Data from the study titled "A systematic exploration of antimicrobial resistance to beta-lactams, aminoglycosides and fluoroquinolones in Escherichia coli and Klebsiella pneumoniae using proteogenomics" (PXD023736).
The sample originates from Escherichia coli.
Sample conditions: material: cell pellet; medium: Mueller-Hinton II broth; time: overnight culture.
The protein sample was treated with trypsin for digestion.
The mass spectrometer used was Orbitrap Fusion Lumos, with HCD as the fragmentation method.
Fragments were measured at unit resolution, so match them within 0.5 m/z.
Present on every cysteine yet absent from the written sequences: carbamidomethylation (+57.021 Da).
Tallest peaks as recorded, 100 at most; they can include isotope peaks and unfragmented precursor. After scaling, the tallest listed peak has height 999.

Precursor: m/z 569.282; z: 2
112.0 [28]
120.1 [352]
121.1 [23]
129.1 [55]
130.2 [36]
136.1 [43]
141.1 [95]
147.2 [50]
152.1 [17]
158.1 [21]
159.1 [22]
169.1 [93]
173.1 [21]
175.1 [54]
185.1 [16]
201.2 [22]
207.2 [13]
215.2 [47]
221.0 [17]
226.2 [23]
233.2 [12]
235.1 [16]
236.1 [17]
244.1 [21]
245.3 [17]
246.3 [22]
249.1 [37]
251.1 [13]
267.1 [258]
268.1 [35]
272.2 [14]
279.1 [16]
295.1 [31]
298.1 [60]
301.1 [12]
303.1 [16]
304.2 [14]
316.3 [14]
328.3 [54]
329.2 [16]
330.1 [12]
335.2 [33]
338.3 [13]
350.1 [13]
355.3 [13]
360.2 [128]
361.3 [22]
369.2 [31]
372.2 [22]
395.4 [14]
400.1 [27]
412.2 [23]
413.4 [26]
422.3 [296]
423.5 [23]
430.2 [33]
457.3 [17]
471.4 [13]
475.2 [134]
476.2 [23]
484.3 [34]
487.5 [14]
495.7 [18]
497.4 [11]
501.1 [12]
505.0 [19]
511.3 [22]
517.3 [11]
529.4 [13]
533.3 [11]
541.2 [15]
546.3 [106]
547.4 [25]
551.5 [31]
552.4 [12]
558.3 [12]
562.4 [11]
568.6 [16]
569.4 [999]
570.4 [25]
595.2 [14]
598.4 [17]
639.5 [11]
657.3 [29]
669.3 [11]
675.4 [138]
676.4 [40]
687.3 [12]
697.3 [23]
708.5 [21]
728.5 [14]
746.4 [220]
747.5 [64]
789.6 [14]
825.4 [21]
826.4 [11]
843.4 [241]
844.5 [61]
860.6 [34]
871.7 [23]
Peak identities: immonium Y 136.1, y1-NH3+ 158.1, immonium W 159.1, y1+ 175.1, y2+ 246.3, b2-H2O+ 249.1, b2+ 267.1, y4++ 298.1, b3-H2O+ 412.2, b3+ 430.2, y4+ 595.2, y5+ 708.5
Hits:
1. EHYLYWAR [highly likely, 90%]
Modified residues: none
Molecular formula: C55H72N14O13
Monoisotopic mass: 1136.5403 Da
Explained intensity: 12%
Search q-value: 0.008
From protein: Protein YiiM (yiiM, P32157)
Location: 63-70
Protein's organism: Escherichia coli
Order taken from the database: E1-H2, Y5-W6